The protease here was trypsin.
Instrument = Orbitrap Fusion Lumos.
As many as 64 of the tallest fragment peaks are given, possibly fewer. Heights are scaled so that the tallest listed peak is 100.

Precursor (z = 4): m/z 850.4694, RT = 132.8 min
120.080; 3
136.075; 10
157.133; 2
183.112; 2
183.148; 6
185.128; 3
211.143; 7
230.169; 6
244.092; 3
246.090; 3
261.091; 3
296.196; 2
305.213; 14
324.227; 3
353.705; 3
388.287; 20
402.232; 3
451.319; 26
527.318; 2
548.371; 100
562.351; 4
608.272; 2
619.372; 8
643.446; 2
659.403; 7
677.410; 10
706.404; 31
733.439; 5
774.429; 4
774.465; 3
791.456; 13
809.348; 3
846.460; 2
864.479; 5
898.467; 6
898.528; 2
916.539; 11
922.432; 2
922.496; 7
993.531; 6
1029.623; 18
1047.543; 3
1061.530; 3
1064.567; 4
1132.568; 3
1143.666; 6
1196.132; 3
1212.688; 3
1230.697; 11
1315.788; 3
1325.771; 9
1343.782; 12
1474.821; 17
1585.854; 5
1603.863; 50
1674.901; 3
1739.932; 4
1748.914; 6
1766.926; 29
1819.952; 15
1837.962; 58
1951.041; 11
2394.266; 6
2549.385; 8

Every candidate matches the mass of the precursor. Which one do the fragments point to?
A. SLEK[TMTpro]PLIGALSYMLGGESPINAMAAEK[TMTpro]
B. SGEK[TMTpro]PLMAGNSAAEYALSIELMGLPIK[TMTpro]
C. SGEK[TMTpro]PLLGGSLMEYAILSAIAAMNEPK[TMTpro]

C, that is, SGEK[TMTpro]PLLGGSLMEYAILSAIAAMNEPK[TMTpro].

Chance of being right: 0.99
What each peak is:
- 451.32: y1
- 548.37: y2
- 677.41: y3
- 791.46: y4
- 922.50: y5
- 993.53: y6
- 1064.57: y7
- 706.40: b4
- 353.71: b4²⁺
- 402.23: b5²⁺
- 916.54: b6
- 1029.62: b7
- 1143.67: b9
- 1230.70: b10
- 1343.78: b11
- 1474.82: b12
- 1603.86: b13
- 1766.93: b14
- 1837.96: b15
- 1951.04: b16
- 659.40: y3-H2O
- 774.43: y4-NH3
- 1047.54: y7-NH3
- 898.53: b6-H2O
- 1212.69: b10-H2O
- 1325.77: b11-H2O
- 1585.85: b13-H2O
- 1748.91: b14-H2O
- 1819.95: b15-H2O
- 1315.79: a11
- 157.13: int(AI-CO)
- 183.15: int(PL-CO)
- 185.13: int(AI)
- 211.14: int(PL)
- 244.09: int(NE)
- 246.09: int(MN)
- 261.09: int(ME)
- 324.23: int(PLL)
- 562.35: int(EK[TMTpro])
- 619.37: int(GEK[TMTpro])
- 643.45: int(K[TMTpro]PL)
- 136.08: Y immonium
- 305.21: tag ion